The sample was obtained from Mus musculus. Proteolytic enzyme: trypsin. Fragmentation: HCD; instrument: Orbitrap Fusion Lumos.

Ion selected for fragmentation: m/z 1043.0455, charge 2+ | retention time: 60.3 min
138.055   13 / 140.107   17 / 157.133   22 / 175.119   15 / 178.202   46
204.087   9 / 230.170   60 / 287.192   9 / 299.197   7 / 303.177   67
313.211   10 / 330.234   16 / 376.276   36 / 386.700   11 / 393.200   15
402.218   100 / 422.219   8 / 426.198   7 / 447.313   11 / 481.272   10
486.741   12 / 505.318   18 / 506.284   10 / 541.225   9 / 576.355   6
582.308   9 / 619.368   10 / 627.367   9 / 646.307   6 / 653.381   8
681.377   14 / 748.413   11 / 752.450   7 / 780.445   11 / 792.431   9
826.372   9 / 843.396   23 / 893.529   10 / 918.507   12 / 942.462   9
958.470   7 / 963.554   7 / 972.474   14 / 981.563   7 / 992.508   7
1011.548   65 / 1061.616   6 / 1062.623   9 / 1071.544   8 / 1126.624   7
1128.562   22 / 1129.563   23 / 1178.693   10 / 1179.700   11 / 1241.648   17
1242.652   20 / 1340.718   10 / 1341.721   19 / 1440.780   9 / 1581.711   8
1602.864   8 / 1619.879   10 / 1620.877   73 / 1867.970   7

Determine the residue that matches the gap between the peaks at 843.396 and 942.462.
Taking the difference yields 99.066, in agreement with valine (V), residue mass 99.068.

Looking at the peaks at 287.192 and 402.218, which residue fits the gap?
Peak-to-peak difference 115.026; matches aspartate (D), residue mass 115.027.

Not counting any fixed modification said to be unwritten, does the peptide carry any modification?
Yes, the peptide is modified: a TMT 6/10/11-plex tag on the N-terminus and oxidation on M4.

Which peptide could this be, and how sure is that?
(+229.16)-GDPM(+15.99)VVLSVVPGAAEDQR [very strong, 99%]

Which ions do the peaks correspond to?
{"175.119": "y1", "230.170": "intact tag", "287.192": "b1", "303.177": "y2", "402.218": "b2", "426.198": "int(PGAAE)", "541.225": "int(PGAAED)", "582.308": "b4-64", "646.307": "b4", "681.377": "b5-64", "780.445": "b6-64", "826.372": "y8-17", "843.396": "y8", "893.529": "b7-64", "942.462": "y9", "1128.562": "y11", "1129.563": "y11 M+1", "1178.693": "b10-64", "1179.700": "b10-64 M+1", "1241.648": "y12", "1242.652": "y12 M+1", "1340.718": "y13", "1619.879": "y16-64"}

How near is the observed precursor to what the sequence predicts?
Calc. m/z 1043.0460, error -0.5 ppm.

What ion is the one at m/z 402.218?
The signal at m/z 402.218 corresponds to b2, namely the first 2 residues (GD), charge 1+.

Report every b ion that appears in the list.
b1, b2 and b4.

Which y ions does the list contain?
y1, y2, y8, y9, y11, y12 and y13.